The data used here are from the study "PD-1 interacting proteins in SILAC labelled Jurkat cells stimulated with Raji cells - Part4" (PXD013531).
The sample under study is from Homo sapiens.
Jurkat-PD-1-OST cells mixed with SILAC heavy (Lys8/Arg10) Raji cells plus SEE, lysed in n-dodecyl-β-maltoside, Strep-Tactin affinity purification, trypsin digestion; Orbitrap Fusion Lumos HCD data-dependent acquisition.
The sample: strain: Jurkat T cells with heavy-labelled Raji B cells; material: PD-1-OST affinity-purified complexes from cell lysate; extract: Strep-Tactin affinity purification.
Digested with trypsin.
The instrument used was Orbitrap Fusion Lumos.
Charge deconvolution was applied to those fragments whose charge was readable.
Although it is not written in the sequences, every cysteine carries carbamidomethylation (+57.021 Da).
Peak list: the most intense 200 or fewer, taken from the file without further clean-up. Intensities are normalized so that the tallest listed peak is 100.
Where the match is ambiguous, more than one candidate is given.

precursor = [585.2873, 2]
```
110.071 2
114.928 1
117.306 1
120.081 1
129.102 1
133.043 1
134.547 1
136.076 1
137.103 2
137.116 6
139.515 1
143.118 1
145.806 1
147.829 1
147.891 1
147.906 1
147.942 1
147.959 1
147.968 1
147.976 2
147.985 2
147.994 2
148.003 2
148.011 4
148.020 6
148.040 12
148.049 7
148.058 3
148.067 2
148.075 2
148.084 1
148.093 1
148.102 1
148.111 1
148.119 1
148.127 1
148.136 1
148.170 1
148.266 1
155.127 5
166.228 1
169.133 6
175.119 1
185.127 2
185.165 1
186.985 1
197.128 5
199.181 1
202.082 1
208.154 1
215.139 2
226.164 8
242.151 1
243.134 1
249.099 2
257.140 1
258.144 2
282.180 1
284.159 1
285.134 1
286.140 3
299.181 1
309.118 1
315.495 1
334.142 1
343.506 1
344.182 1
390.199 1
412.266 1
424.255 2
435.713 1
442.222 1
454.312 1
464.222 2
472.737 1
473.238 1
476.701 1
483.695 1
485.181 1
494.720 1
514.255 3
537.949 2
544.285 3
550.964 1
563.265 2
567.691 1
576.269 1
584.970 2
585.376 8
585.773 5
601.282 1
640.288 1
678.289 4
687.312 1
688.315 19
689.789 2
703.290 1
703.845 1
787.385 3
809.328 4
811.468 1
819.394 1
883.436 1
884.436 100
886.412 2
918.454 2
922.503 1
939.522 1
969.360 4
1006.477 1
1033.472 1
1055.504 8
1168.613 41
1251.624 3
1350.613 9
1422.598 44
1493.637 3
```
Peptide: DGIPVSSEAER[+10.0083] (prob. 0.99)
Share of listed intensity explained: 32%
Bonds covered: 6 of 10
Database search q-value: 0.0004
Protein: Endoplasmic reticulum-Golgi intermediate compartment protein 3 (ERGIC3, Q9Y282)
Precursor neutral mass: 1168.560 Da
Annotated peaks:
185.127 → y1
258.144 → a3
284.159 → internal-PVS
286.140 → b3
514.255 → y4
601.282 → y5
688.315 → y6
787.385 → y7
884.436 → y8